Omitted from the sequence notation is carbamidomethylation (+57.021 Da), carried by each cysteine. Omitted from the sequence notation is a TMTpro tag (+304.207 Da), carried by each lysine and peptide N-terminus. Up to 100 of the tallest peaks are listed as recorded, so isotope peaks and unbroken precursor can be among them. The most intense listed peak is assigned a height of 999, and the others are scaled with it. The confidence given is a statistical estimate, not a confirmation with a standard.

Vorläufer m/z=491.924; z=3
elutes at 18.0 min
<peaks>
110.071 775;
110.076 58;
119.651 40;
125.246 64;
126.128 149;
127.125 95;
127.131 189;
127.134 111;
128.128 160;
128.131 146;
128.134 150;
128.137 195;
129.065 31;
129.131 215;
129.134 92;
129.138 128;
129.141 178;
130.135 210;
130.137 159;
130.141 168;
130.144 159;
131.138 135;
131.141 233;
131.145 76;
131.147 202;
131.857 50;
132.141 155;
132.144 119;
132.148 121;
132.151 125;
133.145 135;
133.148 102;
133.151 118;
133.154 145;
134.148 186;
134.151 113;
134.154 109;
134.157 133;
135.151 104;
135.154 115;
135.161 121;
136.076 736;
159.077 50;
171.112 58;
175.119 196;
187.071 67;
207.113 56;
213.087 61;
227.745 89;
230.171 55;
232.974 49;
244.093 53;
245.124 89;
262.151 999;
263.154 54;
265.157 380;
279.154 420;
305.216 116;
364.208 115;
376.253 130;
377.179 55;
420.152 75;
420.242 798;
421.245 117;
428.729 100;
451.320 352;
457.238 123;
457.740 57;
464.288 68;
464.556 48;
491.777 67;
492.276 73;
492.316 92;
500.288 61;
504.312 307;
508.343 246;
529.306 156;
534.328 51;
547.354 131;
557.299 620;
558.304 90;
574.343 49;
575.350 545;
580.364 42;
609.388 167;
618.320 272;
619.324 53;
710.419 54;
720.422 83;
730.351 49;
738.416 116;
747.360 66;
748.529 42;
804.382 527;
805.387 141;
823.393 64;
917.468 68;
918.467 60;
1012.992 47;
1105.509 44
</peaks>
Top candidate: DHLGEGLADSR
Confidence: 0.99
Could also be: none found
Chemical formula: C55[13C]7H101N17[15N]2O22 | Calculated mass: 1472.7544 Da | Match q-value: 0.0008 | Precursor neutral mass: 1472.750 Da | Order taken from the database: L7-A8
Peak annotations: {"110.07": "imm(H)", "126.13": "reporter", "127.13": "reporter", "127.13": "reporter", "127.13": "reporter", "128.13": "reporter", "128.13": "reporter", "128.13": "reporter", "128.14": "reporter", "129.13": "reporter", "129.13": "reporter", "129.14": "reporter", "129.14": "reporter", "130.14": "reporter", "130.14": "reporter", "130.14": "reporter", "130.14": "reporter", "131.14": "reporter", "131.14": "reporter", "131.15": "reporter", "131.15": "reporter", "132.14": "reporter", "132.14": "reporter", "132.15": "reporter", "132.15": "reporter", "133.15": "reporter", "133.15": "reporter", "133.15": "reporter", "133.15": "reporter", "134.15": "reporter", "134.15": "reporter", "134.15": "reporter", "134.16": "reporter", "135.15": "reporter", "135.15": "reporter", "135.16": "reporter", "159.08": "internal-GE-CO", "171.11": "internal-LG", "175.12": "y1", "187.07": "internal-GE", "244.09": "internal-GEG", "245.12": "y2-NH3", "262.15": "y2", "263.15": "y2 isotope", "279.15": "b2^2", "305.22": "intact tag", "364.21": "b4^2", "377.18": "y3", "420.24": "b1", "421.25": "b1 isotope", "428.73": "b5^2", "457.24": "b6^2", "457.74": "b6^2 isotope", "529.31": "a2", "557.30": "b2", "558.30": "b2 isotope", "618.32": "y6", "619.32": "y6 isotope", "747.36": "y7", "804.38": "y8", "805.39": "y8 isotope", "917.47": "y9", "918.47": "y9 isotope"}

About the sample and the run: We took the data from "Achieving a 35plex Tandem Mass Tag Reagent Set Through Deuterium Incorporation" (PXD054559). Organism(s): Homo sapiens. The sample: material: cells. Proteins were subjected to digestion with trypsin. Fragmentation: HCD.